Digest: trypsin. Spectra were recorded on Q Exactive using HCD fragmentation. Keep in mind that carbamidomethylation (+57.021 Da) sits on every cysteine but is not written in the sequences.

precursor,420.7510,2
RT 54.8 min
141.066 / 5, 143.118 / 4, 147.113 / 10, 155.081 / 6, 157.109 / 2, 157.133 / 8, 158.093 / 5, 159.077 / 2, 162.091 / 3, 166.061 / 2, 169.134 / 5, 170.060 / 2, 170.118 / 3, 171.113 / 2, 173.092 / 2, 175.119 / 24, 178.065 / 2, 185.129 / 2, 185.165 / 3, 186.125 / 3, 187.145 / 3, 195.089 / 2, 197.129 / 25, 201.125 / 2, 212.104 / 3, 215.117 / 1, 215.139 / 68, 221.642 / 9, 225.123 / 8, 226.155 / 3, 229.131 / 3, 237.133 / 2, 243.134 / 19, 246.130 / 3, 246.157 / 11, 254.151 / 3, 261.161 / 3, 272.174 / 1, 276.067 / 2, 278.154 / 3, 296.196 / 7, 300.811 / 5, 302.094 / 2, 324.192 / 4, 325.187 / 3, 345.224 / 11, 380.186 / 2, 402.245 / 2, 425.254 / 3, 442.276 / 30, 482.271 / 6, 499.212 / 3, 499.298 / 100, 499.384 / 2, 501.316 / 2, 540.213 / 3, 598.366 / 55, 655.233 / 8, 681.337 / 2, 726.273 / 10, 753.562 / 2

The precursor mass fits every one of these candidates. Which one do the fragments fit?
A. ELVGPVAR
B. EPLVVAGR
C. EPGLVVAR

ELVGPVAR, labeled A. How many b and y ions match? 8 for A, 3 for B and 3 for C.

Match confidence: 99%
Peak labels:
143.12: int VA-CO
155.08: int GP
157.11: y1-H2O
158.09: y1-NH3
169.13: int PV-CO
171.11: int VA
175.12: y1
197.13: int PV
215.14: a2
221.64: y4++
225.12: b2-H2O
229.13: y2-NH3
243.13: b2
246.16: y2
254.15: int VGP
324.19: b3-H2O
325.19: int GPVA
345.22: y3
425.25: y4-NH3
442.28: y4
482.27: y5-NH3
499.30: y5
598.37: y6